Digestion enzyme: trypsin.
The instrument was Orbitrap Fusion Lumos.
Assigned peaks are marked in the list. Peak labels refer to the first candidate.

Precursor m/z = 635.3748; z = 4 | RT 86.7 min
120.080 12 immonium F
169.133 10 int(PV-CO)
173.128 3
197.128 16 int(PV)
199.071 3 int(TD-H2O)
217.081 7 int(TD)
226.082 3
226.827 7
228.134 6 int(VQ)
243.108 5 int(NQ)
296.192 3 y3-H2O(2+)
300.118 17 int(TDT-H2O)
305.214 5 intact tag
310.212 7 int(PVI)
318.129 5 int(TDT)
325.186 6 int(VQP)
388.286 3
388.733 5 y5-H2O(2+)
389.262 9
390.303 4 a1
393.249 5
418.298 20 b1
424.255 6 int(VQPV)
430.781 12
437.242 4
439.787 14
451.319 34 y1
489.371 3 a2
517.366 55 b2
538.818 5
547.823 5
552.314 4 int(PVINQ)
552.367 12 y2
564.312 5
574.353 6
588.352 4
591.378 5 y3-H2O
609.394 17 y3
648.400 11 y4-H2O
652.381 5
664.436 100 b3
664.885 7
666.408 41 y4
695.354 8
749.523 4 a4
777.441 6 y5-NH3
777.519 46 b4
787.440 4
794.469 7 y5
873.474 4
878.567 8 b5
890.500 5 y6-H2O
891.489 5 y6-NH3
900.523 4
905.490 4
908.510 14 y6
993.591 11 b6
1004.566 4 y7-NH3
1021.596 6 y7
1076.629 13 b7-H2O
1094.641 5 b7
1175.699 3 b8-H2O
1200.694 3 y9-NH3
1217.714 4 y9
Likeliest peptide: [TMTpro]-LVFITDTVQPVINQGGTK[TMTpro]
Certainty: 99%
Mods: a TMTpro tag on the N-terminus and a TMTpro tag on K18
Formula: C103[13C]14H194N24[15N]4O33
Explained intensity: 82%
Observed mass: 2537.470 Da
Stretches of unproven order: V8-Q9, P10-V11